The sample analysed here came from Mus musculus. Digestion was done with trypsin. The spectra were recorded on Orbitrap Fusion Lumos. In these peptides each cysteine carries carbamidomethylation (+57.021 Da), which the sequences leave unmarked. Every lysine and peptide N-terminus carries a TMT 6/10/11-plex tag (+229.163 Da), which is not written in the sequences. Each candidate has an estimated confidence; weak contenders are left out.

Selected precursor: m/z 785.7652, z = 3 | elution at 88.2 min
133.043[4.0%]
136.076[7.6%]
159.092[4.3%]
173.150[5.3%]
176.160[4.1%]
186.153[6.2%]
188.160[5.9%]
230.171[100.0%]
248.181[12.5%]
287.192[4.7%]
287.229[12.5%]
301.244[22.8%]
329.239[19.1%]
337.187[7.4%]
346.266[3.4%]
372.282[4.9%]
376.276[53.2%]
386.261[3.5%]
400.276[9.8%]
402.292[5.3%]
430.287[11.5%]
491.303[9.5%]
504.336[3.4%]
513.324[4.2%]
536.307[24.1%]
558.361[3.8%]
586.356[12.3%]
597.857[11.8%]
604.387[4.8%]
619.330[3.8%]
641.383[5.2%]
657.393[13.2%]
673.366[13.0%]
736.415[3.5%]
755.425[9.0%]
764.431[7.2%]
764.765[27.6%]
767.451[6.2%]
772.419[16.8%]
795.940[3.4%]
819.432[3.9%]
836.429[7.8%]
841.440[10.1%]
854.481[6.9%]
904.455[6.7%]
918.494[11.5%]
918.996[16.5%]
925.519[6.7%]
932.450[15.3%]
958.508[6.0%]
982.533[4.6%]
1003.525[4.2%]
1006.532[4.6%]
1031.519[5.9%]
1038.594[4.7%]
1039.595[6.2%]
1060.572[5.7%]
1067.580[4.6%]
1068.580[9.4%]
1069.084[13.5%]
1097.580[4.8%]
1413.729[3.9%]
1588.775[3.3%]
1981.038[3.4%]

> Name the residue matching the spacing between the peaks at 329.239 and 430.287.
Delta = 101.048; match: threonine (T) (residue mass 101.048).

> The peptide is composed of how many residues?
The peptide is 16 residues long.

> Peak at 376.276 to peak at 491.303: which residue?
The observed gap, 115.027, agrees with the residue mass of aspartate (D), 115.027.

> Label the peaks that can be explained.
- y1+ +K, 376.276
- y2+ +D, 491.303
- y3+ +L, 604.387
- y4+ +Y, 767.451
- y5+ +S, 854.481
- y6+ +A, 925.519
- y8++ +RL, 597.857
- b1+ +V, 329.239
- b2+ +T, 430.287
- b5+ +M[Oxidation]QN, 819.432
- b3-CH4SO+, 513.324
- b4-CH4SO+, 641.383
- b5-CH4SO+, 755.425
- b8-CH4SO+, 1097.580
- b10-NH3+, 1413.729
- a1+, 301.244
- a2+, 402.292
- precursor-CH4SO+++, 764.431
- immonium Y, 136.076
- cleaved tag, 230.171

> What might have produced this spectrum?
1. VTM[Oxidation]QNLNDRLASYLDK | 0.99

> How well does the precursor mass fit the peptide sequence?
A theoretical m/z of 785.7629 puts the error at +2.9 ppm.

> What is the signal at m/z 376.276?
The signal at m/z 376.276 corresponds to y1+, namely the last residue (K), charge 1+.